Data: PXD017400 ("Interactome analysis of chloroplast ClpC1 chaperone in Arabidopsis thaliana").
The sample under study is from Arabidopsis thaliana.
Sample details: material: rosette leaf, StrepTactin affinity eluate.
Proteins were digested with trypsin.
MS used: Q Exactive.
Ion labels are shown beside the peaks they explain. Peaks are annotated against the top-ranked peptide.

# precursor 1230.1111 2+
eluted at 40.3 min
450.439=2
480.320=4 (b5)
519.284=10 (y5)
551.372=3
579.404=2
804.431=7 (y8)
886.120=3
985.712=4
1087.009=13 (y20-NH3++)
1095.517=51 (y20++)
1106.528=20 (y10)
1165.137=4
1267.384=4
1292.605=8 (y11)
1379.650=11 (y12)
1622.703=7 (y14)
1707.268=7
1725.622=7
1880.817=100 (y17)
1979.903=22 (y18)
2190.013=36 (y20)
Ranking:
1. GLVPLVGSNNESWC(+71.04)QGLDGLSSR (tentative)
Observed mass: 2458.208 Da